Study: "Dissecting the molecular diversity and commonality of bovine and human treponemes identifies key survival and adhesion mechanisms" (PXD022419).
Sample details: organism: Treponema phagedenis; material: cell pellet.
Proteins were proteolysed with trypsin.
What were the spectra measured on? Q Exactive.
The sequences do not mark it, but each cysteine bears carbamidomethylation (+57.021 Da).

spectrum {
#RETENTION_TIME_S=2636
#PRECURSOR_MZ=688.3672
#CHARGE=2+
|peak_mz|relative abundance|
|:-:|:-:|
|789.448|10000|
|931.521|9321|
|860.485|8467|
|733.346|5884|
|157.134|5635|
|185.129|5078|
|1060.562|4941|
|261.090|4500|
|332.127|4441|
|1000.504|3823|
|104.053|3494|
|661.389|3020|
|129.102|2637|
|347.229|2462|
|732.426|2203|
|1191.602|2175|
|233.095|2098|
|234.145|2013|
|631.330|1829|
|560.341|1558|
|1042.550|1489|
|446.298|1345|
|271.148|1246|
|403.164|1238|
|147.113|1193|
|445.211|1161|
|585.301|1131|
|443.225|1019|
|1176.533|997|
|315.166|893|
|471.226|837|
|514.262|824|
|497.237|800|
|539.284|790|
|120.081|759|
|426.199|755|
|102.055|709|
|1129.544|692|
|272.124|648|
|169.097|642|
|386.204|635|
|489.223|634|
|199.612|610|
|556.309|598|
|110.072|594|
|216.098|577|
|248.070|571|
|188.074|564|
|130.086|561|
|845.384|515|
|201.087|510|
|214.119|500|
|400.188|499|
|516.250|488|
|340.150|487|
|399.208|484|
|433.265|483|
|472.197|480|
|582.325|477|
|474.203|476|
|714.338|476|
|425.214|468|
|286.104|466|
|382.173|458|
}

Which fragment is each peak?
y1	147.113
y2	234.145
y3	347.229
y4	446.298
y5	560.341
y6	661.389
y7	732.426
y8	789.448
y9	860.485
y10	931.521
y11	1060.562
y12	1191.602
b2	185.129
b4	445.211
b5	516.250
y1-H2O	129.102
y1-NH3	130.086
y11-H2O	1042.550
a2	157.134
int(EA)	201.087
int(NV)	214.119
int(TN)	216.098
int(ME-CO)	233.095
int(ME)	261.090
int(EAA)	272.124
int(TNV)	315.166
int(MEA)	332.127
int(ATNV)	386.204
int(MEAA)	403.164
imm E	102.055
imm M	104.053

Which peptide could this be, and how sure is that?
AIMEAAGATNVLSK
Assignment confidence: 0.99